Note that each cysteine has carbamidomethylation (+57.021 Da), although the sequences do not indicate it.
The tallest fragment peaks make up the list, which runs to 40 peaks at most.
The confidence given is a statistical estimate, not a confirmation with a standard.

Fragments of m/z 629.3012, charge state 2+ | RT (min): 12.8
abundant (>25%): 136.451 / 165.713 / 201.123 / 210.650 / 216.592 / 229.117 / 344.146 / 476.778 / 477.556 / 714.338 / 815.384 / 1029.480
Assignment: VEDVTPEPTDR
Probability correct: 0.90
Explained intensity: 57% | Protein: 40S ribosomal protein S14 (H312_03417, A0A059EWV8) | Protein's organism: Anncaliia algerae | Residues whose order the peaks leave open: V1-E2, P6-R11
Peak assignments: 201.123 [a(2)]; 229.117 [b(2)]; 344.146 [b(3)]; 714.338 [y(6)]; 815.384 [y(7)]; 1029.480 [y(9)]

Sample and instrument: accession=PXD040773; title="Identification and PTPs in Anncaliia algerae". The sample was prepared from Anncaliia algerae. The sample: material: purified polar tubes from germinated spores; extract: sequential extract: 2.5% SDS, then 2.5% SDS with 100 mM DTT. Cleaved with trypsin. Setup: Q Exactive HF, HCD.